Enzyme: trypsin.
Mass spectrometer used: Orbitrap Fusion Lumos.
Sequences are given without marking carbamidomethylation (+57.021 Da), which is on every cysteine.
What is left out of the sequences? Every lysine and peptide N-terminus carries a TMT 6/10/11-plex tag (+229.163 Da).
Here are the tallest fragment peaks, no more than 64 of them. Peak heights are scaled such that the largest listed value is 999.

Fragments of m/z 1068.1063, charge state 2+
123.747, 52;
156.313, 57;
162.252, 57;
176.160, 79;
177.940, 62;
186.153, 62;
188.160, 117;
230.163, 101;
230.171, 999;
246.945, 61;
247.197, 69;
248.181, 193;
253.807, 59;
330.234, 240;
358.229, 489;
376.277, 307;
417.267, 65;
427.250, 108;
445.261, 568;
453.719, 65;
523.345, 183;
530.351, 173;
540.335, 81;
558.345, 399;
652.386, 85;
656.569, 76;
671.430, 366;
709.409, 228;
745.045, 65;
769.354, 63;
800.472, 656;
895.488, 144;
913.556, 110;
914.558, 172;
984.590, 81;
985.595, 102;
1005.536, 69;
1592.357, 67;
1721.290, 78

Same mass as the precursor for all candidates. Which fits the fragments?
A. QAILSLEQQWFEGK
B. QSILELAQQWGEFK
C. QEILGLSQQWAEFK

B, peptide QSILELAQQWGEFK. For the b and y ions, the match counts are 5 for A, 12 for B and 4 for C.

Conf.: 99%
Fragment ions: whole tag = 230.171, a(1) = 330.234, b(1) = 358.229, y(1) = 376.277, a(2) = 417.267, b(2)-H2O = 427.250, b(2) = 445.261, y(2) = 523.345, a(3) = 530.351, b(3)-H2O = 540.335, b(3) = 558.345, y(3) = 652.386, b(4) = 671.430, y(4) = 709.409, b(5) = 800.472, y(5) = 895.488, b(6) = 913.556, b(7) = 984.590, y(6)-H2O = 1005.536